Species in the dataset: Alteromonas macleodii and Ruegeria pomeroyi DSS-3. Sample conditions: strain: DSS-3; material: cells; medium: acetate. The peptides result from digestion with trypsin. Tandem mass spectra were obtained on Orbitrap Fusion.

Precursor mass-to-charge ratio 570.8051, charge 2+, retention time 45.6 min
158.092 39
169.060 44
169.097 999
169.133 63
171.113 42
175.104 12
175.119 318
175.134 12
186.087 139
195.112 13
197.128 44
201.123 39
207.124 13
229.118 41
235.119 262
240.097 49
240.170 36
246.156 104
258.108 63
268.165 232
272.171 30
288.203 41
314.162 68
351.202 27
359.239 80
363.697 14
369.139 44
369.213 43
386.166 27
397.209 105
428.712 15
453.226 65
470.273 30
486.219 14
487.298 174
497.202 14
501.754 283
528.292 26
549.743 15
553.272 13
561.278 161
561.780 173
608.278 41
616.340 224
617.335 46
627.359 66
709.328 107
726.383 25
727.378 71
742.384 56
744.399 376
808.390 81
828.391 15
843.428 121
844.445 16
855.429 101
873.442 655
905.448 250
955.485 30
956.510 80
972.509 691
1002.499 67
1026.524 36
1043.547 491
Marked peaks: 158.092 [y1-NH3], 169.097 [b2], 171.113 [int(AV)], 175.119 [y1], 201.123 [int(VE-CO)], 229.118 [int(VE)], 240.097 [int(EQ-H2O)], 240.170 [a3], 246.156 [y2], 258.108 [int(EQ)], 268.165 [b3], 359.239 [y3], 363.697 [y6-H2O²⁺], 369.213 [a4], 386.166 [int(QEQ)], 397.209 [b4], 428.712 [y7-NH3²⁺], 470.273 [y4-NH3], 486.219 [int(VEQE)], 487.298 [y4], 616.340 [y5], 726.383 [y6-H2O], 727.378 [y6-NH3], 744.399 [y6], 855.429 [y7-H2O], 873.442 [y7], 955.485 [y8-NH3], 972.509 [y8], 1026.524 [y9-NH3], 1043.547 [y9]
Putative peptide: PAVEQEQIAR
Confidence: 99%
Alternative assignments: none found
Modified residues: none | Chemical formula: C48H81N15O17 | Matched intensity: 67% | Protein match: Methylmalonyl-CoA mutase (SPO0368, Q5LXF8) | Position in protein: 431-440 | Measured neutral mass: 1139.596 Da | Peptide ends: one end was not made by the enzyme